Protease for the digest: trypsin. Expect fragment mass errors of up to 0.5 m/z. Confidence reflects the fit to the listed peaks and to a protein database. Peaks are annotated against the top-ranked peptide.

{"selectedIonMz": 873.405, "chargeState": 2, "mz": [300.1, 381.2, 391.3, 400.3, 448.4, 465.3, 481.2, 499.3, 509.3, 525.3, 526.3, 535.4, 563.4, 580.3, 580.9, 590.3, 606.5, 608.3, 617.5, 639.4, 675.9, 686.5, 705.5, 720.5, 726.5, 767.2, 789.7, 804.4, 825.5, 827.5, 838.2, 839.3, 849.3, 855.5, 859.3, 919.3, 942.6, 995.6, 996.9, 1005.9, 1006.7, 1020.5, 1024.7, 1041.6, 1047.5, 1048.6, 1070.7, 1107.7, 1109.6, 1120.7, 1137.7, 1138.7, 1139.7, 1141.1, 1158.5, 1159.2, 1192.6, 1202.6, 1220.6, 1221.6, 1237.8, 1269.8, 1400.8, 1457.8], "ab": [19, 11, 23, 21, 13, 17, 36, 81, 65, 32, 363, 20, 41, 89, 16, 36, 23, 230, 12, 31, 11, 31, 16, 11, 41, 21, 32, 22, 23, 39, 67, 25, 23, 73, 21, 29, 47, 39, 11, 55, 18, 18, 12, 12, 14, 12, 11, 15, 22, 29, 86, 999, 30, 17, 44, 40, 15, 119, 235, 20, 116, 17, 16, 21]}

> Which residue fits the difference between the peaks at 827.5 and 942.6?
The interval measures 115.1 and matches aspartate (D), residue mass 115.0.

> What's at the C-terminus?
Residue: arginine (R).

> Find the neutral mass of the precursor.
Taking the proton mass 1.00728 off the m/z and then multiplying by 2 gives 1744.795 Da.

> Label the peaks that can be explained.
- 526.3: y4
- 639.4: y5
- 726.5: y6
- 827.5: y7
- 942.6: y8
- 1138.7: y10
- 1237.8: y11
- 1457.8: y13
- 608.3: b6
- 804.4: b8
- 1020.5: b10
- 1220.6: b12
- 1120.7: y10-H2O
- 590.3: b6-H2O
- 1202.6: b12-H2O
- 481.2: a5
- 580.3: a6
- 1139.7: y10 13C
- 1221.6: b12 13C

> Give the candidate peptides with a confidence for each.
{"AGC(+57.02)GYVPVDTSIPEDR(+10.01)": 0.99}

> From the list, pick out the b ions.
b6, b8, b10 and b12.

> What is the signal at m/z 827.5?
You are looking at y7 at m/z 827.5, which corresponds to the last 7 residues (TSIPEDR), charge 1+.

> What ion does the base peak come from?
It is y10 at m/z 1138.7: the last 10 residues (PVDTSIPEDR), charge 1+.

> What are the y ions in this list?
y4, y5, y6, y7, y8, y10, y11 and y13.